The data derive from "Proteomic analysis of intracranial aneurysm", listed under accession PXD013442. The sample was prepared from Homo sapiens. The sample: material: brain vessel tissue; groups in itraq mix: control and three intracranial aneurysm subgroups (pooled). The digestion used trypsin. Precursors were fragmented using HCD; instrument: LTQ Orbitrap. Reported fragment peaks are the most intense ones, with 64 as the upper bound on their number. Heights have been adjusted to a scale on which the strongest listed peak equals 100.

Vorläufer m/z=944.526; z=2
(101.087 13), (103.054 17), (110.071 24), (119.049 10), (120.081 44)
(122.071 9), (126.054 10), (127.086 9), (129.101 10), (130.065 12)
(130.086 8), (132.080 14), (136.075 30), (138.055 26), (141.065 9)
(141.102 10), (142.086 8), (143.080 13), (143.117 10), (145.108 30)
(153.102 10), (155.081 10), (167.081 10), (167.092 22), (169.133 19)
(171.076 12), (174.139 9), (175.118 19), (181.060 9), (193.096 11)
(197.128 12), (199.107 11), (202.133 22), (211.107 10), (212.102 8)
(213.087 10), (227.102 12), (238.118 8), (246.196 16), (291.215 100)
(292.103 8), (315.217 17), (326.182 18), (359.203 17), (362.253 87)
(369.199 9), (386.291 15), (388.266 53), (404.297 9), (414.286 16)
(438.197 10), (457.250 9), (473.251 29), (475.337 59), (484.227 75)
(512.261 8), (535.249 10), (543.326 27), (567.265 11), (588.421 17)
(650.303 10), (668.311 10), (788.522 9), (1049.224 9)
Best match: (+144.10)-SHDTTSNTLAQLLAK(+144.10) (0.90)
Modifications: an iTRAQ 4-plex tag on the N-terminus and an iTRAQ 4-plex tag on K15; Monoisotopic mass: 1887.0305 Da; Bonds covered: 6 of 14; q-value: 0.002; Source protein: Caveolae-associated protein 3 (CAVIN3, Q969G5); Position in protein: 70-84; Taxon: Homo sapiens
Peaks accounted for:
(101.087 13) (?), (103.054 17) (?), (110.071 24) (imm H), (119.049 10) (?), (120.081 44) (?)
(122.071 9) (?), (126.054 10) (?), (127.086 9) (?), (129.101 10) (?), (130.065 12) (?)
(130.086 8) (?), (132.080 14) (?), (136.075 30) (?), (138.055 26) (?), (141.065 9) (?)
(141.102 10) (?), (142.086 8) (?), (143.080 13) (?), (143.117 10) (?), (145.108 30) (?)
(153.102 10) (?), (155.081 10) (?), (167.081 10) (?), (167.092 22) (?), (169.133 19) (?)
(171.076 12) (?), (174.139 9) (?), (175.118 19) (?), (181.060 9) (?), (193.096 11) (?)
(197.128 12) (?), (199.107 11) (?), (202.133 22) (?), (211.107 10) (?), (212.102 8) (?)
(213.087 10) (?), (227.102 12) (?), (238.118 8) (?), (246.196 16) (?), (291.215 100) (y1)
(292.103 8) (?), (315.217 17) (?), (326.182 18) (?), (359.203 17) (?), (362.253 87) (y2)
(369.199 9) (b2), (386.291 15) (?), (388.266 53) (?), (404.297 9) (?), (414.286 16) (?)
(438.197 10) (?), (457.250 9) (?), (473.251 29) (?), (475.337 59) (y3), (484.227 75) (b3)
(512.261 8) (?), (535.249 10) (?), (543.326 27) (?), (567.265 11) (b4-18), (588.421 17) (y4)
(650.303 10) (?), (668.311 10) (b5-18), (788.522 9) (?), (1049.224 9) (?)